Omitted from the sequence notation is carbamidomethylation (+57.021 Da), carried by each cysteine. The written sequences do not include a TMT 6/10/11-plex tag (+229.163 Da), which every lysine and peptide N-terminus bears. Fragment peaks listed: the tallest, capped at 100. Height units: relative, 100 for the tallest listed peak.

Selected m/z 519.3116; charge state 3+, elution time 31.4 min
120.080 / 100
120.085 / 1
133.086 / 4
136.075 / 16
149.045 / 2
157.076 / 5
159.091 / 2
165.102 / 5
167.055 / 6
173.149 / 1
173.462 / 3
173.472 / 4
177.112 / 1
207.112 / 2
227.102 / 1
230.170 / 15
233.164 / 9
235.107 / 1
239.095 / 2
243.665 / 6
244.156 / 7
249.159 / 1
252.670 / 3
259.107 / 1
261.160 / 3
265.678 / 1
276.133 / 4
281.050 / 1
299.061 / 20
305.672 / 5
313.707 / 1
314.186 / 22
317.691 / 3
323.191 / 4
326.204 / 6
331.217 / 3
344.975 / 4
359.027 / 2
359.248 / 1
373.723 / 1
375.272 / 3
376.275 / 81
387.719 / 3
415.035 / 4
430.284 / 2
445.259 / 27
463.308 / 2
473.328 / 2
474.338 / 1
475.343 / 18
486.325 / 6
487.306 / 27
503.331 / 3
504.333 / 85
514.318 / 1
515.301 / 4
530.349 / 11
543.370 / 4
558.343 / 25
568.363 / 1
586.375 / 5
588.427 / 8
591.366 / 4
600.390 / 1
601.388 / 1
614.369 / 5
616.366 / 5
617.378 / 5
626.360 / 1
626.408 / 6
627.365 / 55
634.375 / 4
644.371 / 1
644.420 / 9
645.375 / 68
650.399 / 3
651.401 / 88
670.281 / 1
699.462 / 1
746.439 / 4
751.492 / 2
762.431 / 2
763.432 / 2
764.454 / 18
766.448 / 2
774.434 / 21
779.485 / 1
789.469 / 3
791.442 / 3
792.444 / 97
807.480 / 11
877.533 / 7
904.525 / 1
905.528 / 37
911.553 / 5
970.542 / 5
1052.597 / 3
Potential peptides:
1. TNISFLFQK (0.99)
Mods: only the fixed ones
Elemental formula: C68[13C]8H120N14[15N]2O18
Calculated mass: 1554.9176 Da
Precursor error: -2.9 ppm
Share of listed intensity explained: 76%
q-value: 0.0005
From protein: Cation-transporting ATPase-like protein (CTHT_0032200, G0S4Z4)
Protein's organism: Chaetomium thermophilum
Order not shown by the fragments: none
Identified fragments:
Imm-F: 120.080
internal SF-CO: 207.112
cleaved tag: 230.170
internal FL-CO: 233.164
internal SF: 235.107
y_2-NH3++: 244.156
y_2++: 252.670
internal FL: 261.160
internal FQ: 276.133
y_3-NH3++: 317.691
y_3++: 326.204
b_1+: 331.217
y_1-NH3+: 359.248
y_1+: 376.275
b_2+: 445.259
y_2-H2O+: 486.325
y_2-NH3+: 487.306
y_2+: 504.333
a_3+: 530.349
b_3+: 558.343
a_4+: 617.378
b_4-H2O+: 627.365
y_3-NH3+: 634.375
b_4+: 645.375
y_3+: 651.401
a_5+: 764.454
b_5-H2O+: 774.434
b_5+: 792.444
a_6+: 877.533
b_6+: 905.528
y_5+: 911.553
b_7+: 1052.597

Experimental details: Taxon: Thermochaetoides thermophila. Sample conditions: strain: CGMCC 3.17990; material: mycelium; medium: CCM medium; time: 3 days growth; temperature: 30, 50 and 55 °C mixed in one TMT set; fraction: 17. Proteolysis: trypsin. The measurements used Q Exactive Plus as the mass spectrometer and HCD for fragmentation.